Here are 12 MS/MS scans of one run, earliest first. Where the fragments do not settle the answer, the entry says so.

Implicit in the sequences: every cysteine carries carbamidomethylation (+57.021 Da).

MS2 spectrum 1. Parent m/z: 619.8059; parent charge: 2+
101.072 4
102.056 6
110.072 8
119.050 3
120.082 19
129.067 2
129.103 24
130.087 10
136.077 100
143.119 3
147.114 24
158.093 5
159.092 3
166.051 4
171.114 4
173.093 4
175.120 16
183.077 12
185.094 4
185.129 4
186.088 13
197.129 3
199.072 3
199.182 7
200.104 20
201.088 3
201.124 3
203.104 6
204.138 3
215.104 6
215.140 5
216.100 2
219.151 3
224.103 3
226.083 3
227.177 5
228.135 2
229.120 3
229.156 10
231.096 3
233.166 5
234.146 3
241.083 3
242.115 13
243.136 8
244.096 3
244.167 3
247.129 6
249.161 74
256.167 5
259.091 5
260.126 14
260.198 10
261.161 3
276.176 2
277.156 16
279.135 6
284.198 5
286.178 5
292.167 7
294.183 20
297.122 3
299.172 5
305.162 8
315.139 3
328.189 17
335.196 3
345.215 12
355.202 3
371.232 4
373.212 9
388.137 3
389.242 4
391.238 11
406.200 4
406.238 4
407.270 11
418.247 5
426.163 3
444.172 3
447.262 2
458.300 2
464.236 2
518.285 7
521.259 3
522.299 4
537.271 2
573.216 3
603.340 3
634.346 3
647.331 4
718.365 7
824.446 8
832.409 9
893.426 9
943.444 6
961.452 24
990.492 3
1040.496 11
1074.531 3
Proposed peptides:
1. YIENAEEELK via the M+1 peak [near certain]
Modified residues: none
Backbone bonds with an ion: 9 of 9
Residues the ladder does not order: none
Annotation: 147.114 y1, 260.198 y2, 389.242 y3, 518.285 y4, 647.331 y5, 718.365 y6, 832.409 y7, 961.452 y8, 1074.531 y9, 277.156 b2, 406.200 b3, 129.103 y1-H2O, 130.087 y1-NH3, 371.232 y3-H2O, 943.444 y8-H2O, 249.161 a2, 388.137 int. EEE, 444.172 int. ENAE, 102.056 E immonium, 136.077 Y immonium

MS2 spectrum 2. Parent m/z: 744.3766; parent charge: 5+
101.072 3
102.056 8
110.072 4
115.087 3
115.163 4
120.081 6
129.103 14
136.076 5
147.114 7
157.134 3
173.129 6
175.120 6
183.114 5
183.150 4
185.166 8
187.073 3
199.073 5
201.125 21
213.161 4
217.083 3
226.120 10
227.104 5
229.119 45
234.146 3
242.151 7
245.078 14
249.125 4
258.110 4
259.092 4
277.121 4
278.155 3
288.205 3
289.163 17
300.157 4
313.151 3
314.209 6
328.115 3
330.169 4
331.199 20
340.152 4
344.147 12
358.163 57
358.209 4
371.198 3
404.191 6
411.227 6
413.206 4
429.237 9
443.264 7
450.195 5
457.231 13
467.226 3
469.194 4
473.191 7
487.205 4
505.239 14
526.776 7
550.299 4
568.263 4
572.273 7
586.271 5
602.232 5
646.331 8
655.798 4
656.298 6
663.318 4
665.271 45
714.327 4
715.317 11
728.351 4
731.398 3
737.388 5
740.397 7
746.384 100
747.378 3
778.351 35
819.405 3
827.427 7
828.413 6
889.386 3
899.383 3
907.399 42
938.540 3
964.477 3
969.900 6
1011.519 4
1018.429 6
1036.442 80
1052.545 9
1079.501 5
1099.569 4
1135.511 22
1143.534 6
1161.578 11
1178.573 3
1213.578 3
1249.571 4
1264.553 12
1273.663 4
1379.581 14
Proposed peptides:
1. QHEQHQQPLSDPLPHAEKPQPEIPQSPEAPQAK via the M+1 peak [toss-up]
2. QHEQHQQPLSDPLPHAEKPQ(deam)PEIPQSPEAPQAK [long shot]
A deamidated peptide is hard to tell from a heavier isotope of the unmodified one.
Annotation for the first candidate: 147.114 y1, 443.264 y4, 740.397 y7, 827.427 y8, 1052.545 y10, 526.776 y10++, 1213.578 b10, 129.103 y1-H2O, 201.125 y2-NH3, 899.383 b7-NH3, 450.195 b7-NH3++, 655.798 b11-H2O++, 656.298 b11-NH3++, 101.072 a1, 102.056 E immonium, 110.072 H immonium

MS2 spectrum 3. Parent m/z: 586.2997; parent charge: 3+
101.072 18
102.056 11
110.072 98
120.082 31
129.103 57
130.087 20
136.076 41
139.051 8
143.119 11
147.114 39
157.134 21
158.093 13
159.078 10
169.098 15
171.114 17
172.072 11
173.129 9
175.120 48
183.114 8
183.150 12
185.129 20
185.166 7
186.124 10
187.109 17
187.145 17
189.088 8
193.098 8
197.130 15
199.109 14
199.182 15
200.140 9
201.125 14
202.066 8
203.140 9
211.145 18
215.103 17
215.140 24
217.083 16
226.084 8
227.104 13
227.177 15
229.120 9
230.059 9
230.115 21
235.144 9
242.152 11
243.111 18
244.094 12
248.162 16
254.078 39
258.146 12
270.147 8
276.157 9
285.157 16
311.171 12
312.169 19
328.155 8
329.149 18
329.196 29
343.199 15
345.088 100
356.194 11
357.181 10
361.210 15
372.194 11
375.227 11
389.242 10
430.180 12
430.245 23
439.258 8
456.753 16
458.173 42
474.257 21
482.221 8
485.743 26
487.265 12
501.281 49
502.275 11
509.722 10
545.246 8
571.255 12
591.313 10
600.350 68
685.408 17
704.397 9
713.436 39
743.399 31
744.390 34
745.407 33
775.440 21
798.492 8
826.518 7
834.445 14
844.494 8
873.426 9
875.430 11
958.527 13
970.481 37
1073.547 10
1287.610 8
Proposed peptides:
1. IGNAISETPEGFEVHR via the M+1 peak [very likely]
Modified residues: none
Backbone bonds with an ion: 8 of 15
Residues the ladder does not order: I1-G2, S6-T8, G11-H15
Annotation: 175.120 y1, 744.390 y6, 873.426 y7, 970.481 y8, 485.743 y8++, 1287.610 y11, 171.114 b2, 285.157 b3, 356.194 b4, 158.093 y1-NH3, 143.119 a2, 102.056 E immonium, 110.072 H immonium, 120.082 F immonium

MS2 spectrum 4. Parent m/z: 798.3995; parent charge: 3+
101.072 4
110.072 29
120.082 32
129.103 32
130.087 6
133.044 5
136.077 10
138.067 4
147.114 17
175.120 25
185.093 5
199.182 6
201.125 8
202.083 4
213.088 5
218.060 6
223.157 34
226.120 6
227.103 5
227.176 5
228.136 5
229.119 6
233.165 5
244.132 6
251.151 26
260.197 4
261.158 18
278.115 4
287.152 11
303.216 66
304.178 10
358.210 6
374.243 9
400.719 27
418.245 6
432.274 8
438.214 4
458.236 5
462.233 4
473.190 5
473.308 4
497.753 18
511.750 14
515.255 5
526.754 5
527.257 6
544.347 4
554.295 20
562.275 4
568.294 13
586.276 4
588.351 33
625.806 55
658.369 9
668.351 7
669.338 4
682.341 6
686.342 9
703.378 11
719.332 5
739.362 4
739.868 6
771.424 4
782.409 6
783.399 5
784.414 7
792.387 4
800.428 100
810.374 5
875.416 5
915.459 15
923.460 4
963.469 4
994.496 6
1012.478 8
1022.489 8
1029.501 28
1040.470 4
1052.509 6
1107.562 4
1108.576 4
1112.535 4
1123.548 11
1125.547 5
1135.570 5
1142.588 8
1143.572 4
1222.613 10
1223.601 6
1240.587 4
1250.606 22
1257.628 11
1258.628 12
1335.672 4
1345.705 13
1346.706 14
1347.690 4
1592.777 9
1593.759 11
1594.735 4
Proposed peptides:
1. FRKPEGCFLDINDPDGIDKR via the M+1 peak [near certain]
Modified residues: only the fixed ones
Backbone bonds with an ion: 15 of 19
Residues the ladder does not order: F1-R2, P4-E5, G6-C7, G16-I17
Annotation: 175.120 y1, 303.216 y2, 418.245 y3, 588.351 y5, 703.378 y6, 800.428 y7, 400.719 y7++, 915.459 y8, 458.236 y8++, 1029.501 y9, 515.255 y9++, 1142.588 y10, 1257.628 y11, 304.178 b2, 432.274 b3, 658.369 b5, 875.416 b7, 438.214 b7++, 1022.489 b8, 511.750 b8++, 1135.570 b9, 568.294 b9++, 1250.606 b10, 625.806 b10++, 682.341 b11++, 739.362 b12++, 1592.777 b13, 686.342 y6-NH3, 782.409 y7-H2O, 783.399 y7-NH3, 1012.478 y9-NH3, 1125.547 y10-NH3, 1240.587 y11-NH3, 287.152 b2-NH3, 994.496 a8, 1222.613 a10, 792.387 precursor-NH3+++, 185.093 int. DP-CO, 201.125 int. LD-CO, 213.088 int. DP, 218.060 int. GC, 227.103 int. PE, 228.136 int. IN, 229.119 int. LD, 244.132 int. DK, 120.082 F immonium, 133.044 C(cam) immonium, 739.868 b12++ iso1, 1258.628 y11 iso1

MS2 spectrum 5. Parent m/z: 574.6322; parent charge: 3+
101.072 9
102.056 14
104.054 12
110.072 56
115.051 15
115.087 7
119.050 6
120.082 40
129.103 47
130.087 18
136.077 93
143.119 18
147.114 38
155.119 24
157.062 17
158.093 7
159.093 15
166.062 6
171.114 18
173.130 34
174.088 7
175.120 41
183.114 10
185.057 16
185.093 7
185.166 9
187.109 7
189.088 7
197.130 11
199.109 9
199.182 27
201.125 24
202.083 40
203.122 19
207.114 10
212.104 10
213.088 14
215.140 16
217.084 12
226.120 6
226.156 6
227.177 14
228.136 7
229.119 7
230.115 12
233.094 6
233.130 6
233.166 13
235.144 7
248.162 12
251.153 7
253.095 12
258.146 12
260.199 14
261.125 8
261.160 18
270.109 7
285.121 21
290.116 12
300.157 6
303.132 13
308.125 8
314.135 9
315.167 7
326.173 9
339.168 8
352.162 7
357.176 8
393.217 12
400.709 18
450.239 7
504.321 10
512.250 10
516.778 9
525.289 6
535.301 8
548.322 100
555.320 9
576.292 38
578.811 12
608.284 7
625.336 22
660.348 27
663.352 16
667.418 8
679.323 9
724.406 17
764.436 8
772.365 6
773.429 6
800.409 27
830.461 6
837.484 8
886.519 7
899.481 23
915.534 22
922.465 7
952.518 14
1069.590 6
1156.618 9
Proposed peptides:
1. SNTVYSGIVHDPYIR via the M+1 peak [near certain]
Modified residues: none
Backbone bonds with an ion: 10 of 14
Residues the ladder does not order: S1-N2, G7-I8, P12-I14
Annotation: 175.120 y1, 548.322 y4, 663.352 y5, 800.409 y6, 400.709 y6++, 899.481 y7, 450.239 y7++, 1069.590 y9, 535.301 y9++, 1156.618 y10, 578.811 y10++, 660.348 y11++, 202.083 b2, 303.132 b3, 158.093 y1-NH3, 185.057 b2-NH3, 285.121 b3-H2O, 174.088 a2, 258.146 int. SGI, 290.116 int. YSG-H2O, 308.125 int. YSG, 315.167 int. NTV, 352.162 int. VHD, 110.072 H immonium, 136.077 Y immonium

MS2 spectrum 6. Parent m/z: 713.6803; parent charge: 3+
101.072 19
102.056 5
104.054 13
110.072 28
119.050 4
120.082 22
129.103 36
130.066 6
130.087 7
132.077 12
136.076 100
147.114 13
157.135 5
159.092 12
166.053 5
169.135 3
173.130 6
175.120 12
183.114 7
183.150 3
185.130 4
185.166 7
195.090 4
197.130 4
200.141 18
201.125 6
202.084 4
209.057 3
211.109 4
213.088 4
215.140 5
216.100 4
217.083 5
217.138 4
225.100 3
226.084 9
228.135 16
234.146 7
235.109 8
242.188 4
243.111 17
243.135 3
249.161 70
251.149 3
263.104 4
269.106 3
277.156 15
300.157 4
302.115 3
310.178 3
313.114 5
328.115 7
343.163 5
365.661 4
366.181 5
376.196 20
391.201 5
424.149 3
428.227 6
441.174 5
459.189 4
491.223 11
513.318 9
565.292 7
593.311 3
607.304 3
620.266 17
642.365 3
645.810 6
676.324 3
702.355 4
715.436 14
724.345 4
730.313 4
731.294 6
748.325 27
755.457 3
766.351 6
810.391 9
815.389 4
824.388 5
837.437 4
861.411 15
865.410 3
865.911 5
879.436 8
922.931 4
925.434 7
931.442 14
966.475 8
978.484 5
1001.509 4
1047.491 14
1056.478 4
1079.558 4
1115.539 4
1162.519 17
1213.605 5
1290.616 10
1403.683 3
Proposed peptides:
1. YINQSEIKDWLQEDSNR via the M+1 peak [near certain]
Modified residues: none
Backbone bonds with an ion: 14 of 16
Residues the ladder does not order: Y1-I2, S5-E6
Annotation: 175.120 y1, 376.196 y3, 491.223 y4, 620.266 y5, 748.325 y6, 861.411 y7, 1047.491 y8, 1162.519 y9, 1290.616 y10, 645.810 y10++, 702.355 y11++, 810.391 y13++, 931.442 y15++, 277.156 b2, 391.201 b3, 925.434 b15++, 730.313 y6-H2O, 731.294 y6-NH3, 365.661 y6-H2O++, 865.410 y14-H2O++, 865.911 y14-NH3++, 922.931 y15-NH3++, 249.161 a2, 200.141 int. IN-CO, 202.084 int. SN, 215.140 int. EI-CO, 216.100 int. QS, 217.083 int. SE, 228.135 int. IN, 242.188 int. IK, 243.111 int. NQ, 243.135 int. EI, 302.115 int. DW, 459.189 int. NQSE, 101.072 Q immonium, 102.056 E immonium, 136.076 Y immonium, 159.092 W immonium

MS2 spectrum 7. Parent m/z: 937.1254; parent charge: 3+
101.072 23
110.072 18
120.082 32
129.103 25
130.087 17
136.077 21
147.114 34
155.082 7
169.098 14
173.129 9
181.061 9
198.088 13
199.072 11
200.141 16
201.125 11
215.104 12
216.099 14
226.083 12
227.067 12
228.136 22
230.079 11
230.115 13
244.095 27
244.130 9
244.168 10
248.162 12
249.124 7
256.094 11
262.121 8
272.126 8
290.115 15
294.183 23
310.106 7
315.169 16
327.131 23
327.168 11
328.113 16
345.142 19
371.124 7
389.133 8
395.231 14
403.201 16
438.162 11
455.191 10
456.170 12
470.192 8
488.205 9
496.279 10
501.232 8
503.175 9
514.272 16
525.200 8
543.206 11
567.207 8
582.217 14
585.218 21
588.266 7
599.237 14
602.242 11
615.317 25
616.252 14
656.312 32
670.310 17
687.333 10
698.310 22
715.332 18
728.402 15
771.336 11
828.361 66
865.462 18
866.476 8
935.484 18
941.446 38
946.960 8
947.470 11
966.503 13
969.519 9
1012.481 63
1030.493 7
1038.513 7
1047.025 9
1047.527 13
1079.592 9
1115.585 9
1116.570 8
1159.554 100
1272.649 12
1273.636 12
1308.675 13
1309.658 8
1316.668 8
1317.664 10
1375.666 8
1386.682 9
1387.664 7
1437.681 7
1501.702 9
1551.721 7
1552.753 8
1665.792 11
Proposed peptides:
1. QDTQSGVSLNLNNENDLTHLTGYFK via the M+1 peak [near certain]
Modified residues: none
Backbone bonds with an ion: 15 of 24
Residues the ladder does not order: Q1-D2, Q4-V7, S8-L9, N12-E14, N15-D16, G22-Y23
Annotation: 147.114 y1, 294.183 y2, 514.272 y4, 615.317 y5, 728.402 y6, 865.462 y7, 966.503 y8, 1079.592 y9, 1308.675 y11, 1665.792 y14, 946.960 y16++, 1047.025 y18++, 244.095 b2, 345.142 b3, 1030.493 b10, 129.103 y1-H2O, 130.087 y1-NH3, 249.124 y4-NH3++, 1038.513 y18-NH3++, 226.083 b2-H2O, 227.067 b2-NH3, 327.131 b3-H2O, 328.113 b3-NH3, 455.191 b4-H2O, 456.170 b4-NH3, 543.206 b5-NH3, 599.237 b6-H2O, 698.310 b7-H2O, 1012.481 b10-H2O, 101.072 a1, 216.099 a2, 173.129 int. SL-CO, 200.141 int. LN-CO, 201.125 int. SL, 228.136 int. LN, 230.079 int. ND, 230.115 int. TQ, 244.130 int. SGV, 315.169 int. SLN, 110.072 H immonium, 120.082 F immonium, 136.077 Y immonium, 947.470 y16++ iso1, 1047.527 y18++ iso1

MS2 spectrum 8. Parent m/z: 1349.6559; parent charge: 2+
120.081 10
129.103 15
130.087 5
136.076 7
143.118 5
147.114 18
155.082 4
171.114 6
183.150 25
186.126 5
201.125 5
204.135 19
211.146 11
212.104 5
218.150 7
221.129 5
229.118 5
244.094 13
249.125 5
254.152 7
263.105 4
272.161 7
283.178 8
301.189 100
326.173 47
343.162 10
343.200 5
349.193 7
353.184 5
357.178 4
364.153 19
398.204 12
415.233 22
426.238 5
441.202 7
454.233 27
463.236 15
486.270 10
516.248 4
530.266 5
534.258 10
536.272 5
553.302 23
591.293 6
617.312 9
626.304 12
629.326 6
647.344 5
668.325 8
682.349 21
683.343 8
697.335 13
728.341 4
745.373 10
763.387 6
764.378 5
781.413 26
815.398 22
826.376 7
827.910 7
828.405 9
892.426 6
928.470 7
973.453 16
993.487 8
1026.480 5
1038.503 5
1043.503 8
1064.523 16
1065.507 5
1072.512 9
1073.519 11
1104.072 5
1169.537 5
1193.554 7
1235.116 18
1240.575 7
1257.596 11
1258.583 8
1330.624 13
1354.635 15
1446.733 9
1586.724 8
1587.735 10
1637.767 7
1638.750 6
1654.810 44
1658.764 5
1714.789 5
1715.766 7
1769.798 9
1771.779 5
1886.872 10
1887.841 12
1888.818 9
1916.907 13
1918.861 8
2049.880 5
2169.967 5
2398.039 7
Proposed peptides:
1. IDPIDQVFDPNLHEATFQMANPGK via the M+1 peak [near certain]
Modified residues: none
Backbone bonds with an ion: 18 of 23
Residues the ladder does not order: I1-D2, I4-D5, P10-L12, T16-F17
Annotation: 147.114 y1, 204.135 y2, 301.189 y3, 415.233 y4, 486.270 y5, 617.312 y6, 745.373 y7, 993.487 y9, 1064.523 y10, 1193.554 y11, 1330.624 y12, 1654.810 y15, 827.910 y15++, 1916.907 y17, 1072.512 y19++, 1235.116 y22++, 229.118 b2, 326.173 b3, 682.349 b6, 781.413 b7, 928.470 b8, 1043.503 b9, 129.103 y1-H2O, 130.087 y1-NH3, 186.126 y2-H2O, 283.178 y3-H2O, 398.204 y4-NH3, 728.341 y7-NH3, 1637.767 y15-NH3, 536.272 b5-H2O, 764.378 b7-NH3, 1026.480 b9-NH3, 201.125 a2, 155.082 int. PG, 183.150 int. PI-CO, 211.146 int. PI, 212.104 int. PN, 221.129 int. TF-CO, 244.094 int. DQ, 249.125 int. TF, 263.105 int. FD, 343.162 int. DQV, 357.178 int. IDQ, 441.202 int. DPID, 454.233 int. PIDQ, 553.302 int. PIDQV, 591.293 int. PNLHE, 120.081 F immonium, 828.405 y15++ iso1

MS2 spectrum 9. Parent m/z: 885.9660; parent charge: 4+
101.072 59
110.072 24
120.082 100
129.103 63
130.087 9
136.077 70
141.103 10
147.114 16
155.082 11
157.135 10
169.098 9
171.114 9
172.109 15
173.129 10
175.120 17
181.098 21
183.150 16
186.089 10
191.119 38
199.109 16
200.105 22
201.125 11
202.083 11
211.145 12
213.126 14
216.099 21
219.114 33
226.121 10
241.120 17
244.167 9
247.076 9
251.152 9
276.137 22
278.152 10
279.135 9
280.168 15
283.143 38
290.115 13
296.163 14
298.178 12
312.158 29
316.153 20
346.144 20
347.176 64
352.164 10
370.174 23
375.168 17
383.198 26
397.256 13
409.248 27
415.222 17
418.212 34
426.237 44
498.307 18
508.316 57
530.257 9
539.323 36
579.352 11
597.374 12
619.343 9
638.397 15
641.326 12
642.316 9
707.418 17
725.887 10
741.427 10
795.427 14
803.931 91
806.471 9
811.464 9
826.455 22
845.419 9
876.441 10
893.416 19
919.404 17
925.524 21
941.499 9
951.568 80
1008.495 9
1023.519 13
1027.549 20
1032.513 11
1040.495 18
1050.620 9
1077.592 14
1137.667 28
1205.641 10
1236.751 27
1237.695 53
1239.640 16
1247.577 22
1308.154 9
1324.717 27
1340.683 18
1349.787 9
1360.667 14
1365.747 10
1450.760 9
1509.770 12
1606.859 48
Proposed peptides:
1. AFQAPPTIVPTVSGGAAGFYPGQSPISEDVVTHLK via the M+2 peak [very likely]
Modified residues: none
Backbone bonds with an ion: 15 of 34
Residues the ladder does not order: A1-F2, P5-I8, P10-Y20, G22-Q23, P25-I26, S27-E28, D29-V30, H33-L34
Annotation: 147.114 y1, 397.256 y3, 498.307 y4, 597.374 y5, 811.464 y7, 1027.549 y9, 1237.695 y11, 619.343 y11++, 1324.717 y12, 1509.770 y14, 1606.859 y15, 803.931 y15++, 219.114 b2, 347.176 b3, 418.212 b4, 826.455 b8, 925.524 b9, 129.103 y1-H2O, 130.087 y1-NH3, 579.352 y5-H2O, 795.427 y15-NH3++, 876.441 y16-H2O++, 1205.641 b12-NH3, 191.119 a2, 186.089 int. GGA, 200.105 int. GAA, 202.083 int. SGG, 276.137 int. AGF, 278.152 int. PPT-H2O, 280.168 int. VPT-H2O, 283.143 int. PGQ, 296.163 int. PPT, 298.178 int. VPT, 370.174 int. PGQS, 409.248 int. PPTI, 415.222 int. DVVT, 426.237 int. QSPI, 508.316 int. PPTIV, 101.072 Q immonium, 110.072 H immonium, 120.082 F immonium, 136.077 Y immonium

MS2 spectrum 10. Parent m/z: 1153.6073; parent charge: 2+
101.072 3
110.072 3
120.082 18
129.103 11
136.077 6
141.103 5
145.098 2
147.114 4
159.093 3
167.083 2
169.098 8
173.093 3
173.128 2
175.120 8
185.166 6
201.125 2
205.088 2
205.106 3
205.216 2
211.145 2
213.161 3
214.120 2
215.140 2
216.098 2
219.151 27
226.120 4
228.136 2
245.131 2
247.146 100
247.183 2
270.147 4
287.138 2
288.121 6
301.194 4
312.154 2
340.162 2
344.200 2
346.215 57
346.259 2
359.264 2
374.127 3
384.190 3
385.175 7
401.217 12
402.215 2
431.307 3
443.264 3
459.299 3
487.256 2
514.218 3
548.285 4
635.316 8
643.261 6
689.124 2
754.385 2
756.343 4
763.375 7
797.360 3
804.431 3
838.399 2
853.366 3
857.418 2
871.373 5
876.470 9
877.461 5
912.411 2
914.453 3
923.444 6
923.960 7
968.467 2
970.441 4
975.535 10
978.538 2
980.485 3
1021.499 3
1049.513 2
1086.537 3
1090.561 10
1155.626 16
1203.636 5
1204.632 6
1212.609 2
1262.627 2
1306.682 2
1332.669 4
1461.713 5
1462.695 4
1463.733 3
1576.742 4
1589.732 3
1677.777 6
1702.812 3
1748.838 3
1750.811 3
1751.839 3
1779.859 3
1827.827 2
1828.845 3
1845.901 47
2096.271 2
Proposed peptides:
1. VFVIPATDEEIDVLQSFPER via the M+2 peak [near certain]
Modified residues: none
Backbone bonds with an ion: 17 of 19
Residues the ladder does not order: V1-F2, P18-E19
Annotation: 175.120 y1, 401.217 y3, 548.285 y4, 635.316 y5, 763.375 y6, 876.470 y7, 975.535 y8, 1090.561 y9, 1203.636 y10, 1332.669 y11, 1461.713 y12, 1576.742 y13, 1677.777 y14, 1748.838 y15, 1845.901 y16, 923.444 y16++, 247.146 b2, 346.215 b3, 459.299 b4, 287.138 y2-NH3, 384.190 y3-NH3, 1828.845 y16-NH3, 914.453 y16-H2O++, 219.151 a2, 431.307 a4, 141.103 int. PA-CO, 145.098 int. AT-CO, 169.098 int. PA, 173.093 int. AT, 185.166 int. VI-CO, 211.145 int. IP, 213.161 int. VI, 216.098 int. QS, 245.131 int. FP, 270.147 int. PAT, 288.121 int. ATD, 385.175 int. PATD, 514.218 int. PATDE, 643.261 int. PATDEE, 101.072 Q immonium, 120.082 F immonium, 1204.632 y10 iso1

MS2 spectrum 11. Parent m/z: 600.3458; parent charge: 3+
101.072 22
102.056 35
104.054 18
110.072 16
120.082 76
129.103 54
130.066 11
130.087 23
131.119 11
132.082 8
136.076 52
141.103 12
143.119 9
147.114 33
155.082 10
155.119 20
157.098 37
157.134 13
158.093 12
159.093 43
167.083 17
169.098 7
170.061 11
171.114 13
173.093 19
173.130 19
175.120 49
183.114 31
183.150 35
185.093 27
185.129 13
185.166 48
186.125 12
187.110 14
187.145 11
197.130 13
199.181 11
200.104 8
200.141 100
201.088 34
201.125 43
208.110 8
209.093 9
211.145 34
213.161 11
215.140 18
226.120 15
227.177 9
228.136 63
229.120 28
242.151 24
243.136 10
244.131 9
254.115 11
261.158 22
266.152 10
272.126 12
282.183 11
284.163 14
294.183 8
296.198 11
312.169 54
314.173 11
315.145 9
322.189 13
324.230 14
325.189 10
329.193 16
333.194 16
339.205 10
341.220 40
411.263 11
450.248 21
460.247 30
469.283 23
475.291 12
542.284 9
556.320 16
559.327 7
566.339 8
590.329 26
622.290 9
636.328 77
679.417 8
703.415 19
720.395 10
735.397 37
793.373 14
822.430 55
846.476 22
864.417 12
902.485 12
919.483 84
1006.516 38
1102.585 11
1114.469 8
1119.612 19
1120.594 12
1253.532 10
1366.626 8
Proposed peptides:
1. NLIQPLLSPSVWQFR via the M+1 peak [near certain]
Modified residues: none
Backbone bonds with an ion: 13 of 14
Residues the ladder does not order: N1-L2
Annotation: 175.120 y1, 322.189 y2, 450.248 y3, 636.328 y4, 735.397 y5, 822.430 y6, 919.483 y7, 460.247 y7++, 1006.516 y8, 228.136 b2, 341.220 b3, 469.283 b4, 566.339 b5, 679.417 b6, 158.093 y1-NH3, 720.395 y12-H2O++, 200.141 a2, 254.115 int. SPS-H2O, 266.152 int. PSV-H2O, 272.126 int. SPS, 284.163 int. PSV, 324.230 int. PLL, 339.205 int. IQP, 411.263 int. PLLS, 101.072 Q immonium, 120.082 F immonium, 159.093 W immonium

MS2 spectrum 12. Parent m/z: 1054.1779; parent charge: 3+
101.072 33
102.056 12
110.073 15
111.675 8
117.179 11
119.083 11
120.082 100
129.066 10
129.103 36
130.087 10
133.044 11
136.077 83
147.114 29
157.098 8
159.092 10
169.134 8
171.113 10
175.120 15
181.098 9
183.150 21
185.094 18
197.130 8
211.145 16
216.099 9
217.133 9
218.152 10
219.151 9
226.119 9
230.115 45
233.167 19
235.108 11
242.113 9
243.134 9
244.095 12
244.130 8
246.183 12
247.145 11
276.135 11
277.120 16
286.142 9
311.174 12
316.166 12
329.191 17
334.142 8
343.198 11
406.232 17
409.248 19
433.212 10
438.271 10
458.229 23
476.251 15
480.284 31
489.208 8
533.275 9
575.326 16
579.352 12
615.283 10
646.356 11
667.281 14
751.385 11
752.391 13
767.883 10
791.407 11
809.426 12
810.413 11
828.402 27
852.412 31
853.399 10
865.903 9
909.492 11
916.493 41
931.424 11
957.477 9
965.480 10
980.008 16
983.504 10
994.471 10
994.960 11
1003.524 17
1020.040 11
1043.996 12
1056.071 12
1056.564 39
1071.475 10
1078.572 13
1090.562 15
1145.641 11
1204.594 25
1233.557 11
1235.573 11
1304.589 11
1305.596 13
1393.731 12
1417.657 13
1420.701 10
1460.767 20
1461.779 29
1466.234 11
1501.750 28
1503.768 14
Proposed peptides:
1. TQLDPSSVFEQFDYPSLNSSPWQVSTAK via the M+2 peak [very likely]
Modified residues: none
Backbone bonds with an ion: 12 of 27
Residues the ladder does not order: T1-Q2, P5-V8, F9-Y14, P15-L17, P21-V24, S25-T26
Annotation: 147.114 y1, 218.152 y2, 406.232 y4, 916.493 y8, 1003.524 y9, 1090.562 y10, 1204.594 y11, 1501.750 y14, 751.385 y14++, 230.115 b2, 343.198 b3, 458.229 b4, 828.402 b8, 129.103 y1-H2O, 130.087 y1-NH3, 810.413 b8-H2O, 957.477 b9-H2O, 101.072 Q immonium, 102.056 E immonium, 120.082 F immonium, 136.077 Y immonium, 159.092 W immonium

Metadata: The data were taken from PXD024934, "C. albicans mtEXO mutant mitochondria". Material from Candida albicans was analysed. Recorded for this sample: material: isolated mitochondria; extract: FASP trypsin digest. Cleavage enzyme: trypsin. Fragmentation: HCD; instrument: LTQ Orbitrap Elite.